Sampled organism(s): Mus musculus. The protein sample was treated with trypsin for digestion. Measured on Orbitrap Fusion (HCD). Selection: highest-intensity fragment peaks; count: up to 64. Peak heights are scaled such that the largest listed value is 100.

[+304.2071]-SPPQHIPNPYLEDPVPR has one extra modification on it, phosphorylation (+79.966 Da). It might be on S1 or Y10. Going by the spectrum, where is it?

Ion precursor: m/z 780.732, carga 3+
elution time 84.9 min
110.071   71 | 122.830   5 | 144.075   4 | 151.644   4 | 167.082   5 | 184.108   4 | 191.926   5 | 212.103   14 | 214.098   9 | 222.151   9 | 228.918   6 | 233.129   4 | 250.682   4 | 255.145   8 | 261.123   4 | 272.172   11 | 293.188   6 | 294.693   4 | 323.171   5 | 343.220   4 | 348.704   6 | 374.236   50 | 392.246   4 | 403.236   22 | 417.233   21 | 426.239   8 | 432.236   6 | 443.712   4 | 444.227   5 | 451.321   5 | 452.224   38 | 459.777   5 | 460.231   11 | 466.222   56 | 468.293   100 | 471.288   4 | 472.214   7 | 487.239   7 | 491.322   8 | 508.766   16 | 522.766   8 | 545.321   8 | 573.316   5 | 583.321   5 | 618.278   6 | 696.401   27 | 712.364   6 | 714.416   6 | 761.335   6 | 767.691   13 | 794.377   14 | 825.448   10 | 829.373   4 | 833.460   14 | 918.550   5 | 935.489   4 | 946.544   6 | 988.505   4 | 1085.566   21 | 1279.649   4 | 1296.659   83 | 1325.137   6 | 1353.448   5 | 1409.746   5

It is S1, and not Y10, that fits b5++ at 466.222, y9 at 1085.566 and y11 at 1296.659. With the modification at S1, the peptide reads [+304.2071]-S[+79.9663]PPQHIPNPYLEDPVPR.

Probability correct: 0.99
Peak labels:
* 110.07 = immonium H
* 184.11 = int PN-CO
* 212.10 = int PN
* 233.13 = int PY-CO
* 255.15 = y2-NH3
* 261.12 = int PY
* 272.17 = y2
* 323.17 = int PPQ
* 417.23 = b5-H3PO4++
* 460.23 = int PPQH
* 466.22 = b5++
* 468.29 = y4
* 471.29 = b2-H3PO4
* 472.21 = b1
* 522.77 = b6++
* 573.32 = int PPQHI
* 583.32 = y5
* 618.28 = int PYLED
* 696.40 = b4-H3PO4
* 712.36 = y6
* 794.38 = b4
* 825.45 = y7
* 833.46 = b5-H3PO4
* 946.54 = b6-H3PO4
* 988.51 = y8
* 1085.57 = y9
* 1296.66 = y11
* 1409.75 = y12